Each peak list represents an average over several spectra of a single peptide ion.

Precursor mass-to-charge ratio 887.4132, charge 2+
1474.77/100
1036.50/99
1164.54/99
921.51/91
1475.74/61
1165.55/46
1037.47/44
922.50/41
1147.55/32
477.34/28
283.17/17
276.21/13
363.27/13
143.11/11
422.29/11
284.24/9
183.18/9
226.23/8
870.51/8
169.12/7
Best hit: WLPNVQDWEENSTR - near certain
Formula: C78H112N22O26
Theoretical neutral mass: 1772.8118 Da
Backbone bonds with an ion: 7 of 13
Assignments: y2+ 276.21 | b2-NH3+ 283.17 | y3+ 363.27 | y4+ 477.34 | y7+ 921.51 | y7+ 13C 922.50 | y8+ 1036.50 | y8+ 13C 1037.47 | y9-NH3+ 1147.55 | y9+ 1164.54 | y9+ 13C 1165.55 | y12+ 1474.77 | y12+ 13C 1475.74

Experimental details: Sample source (organism): Zea mays. Frag. method: HCD. Fragment masses are of low resolution, good to about 0.5 m/z.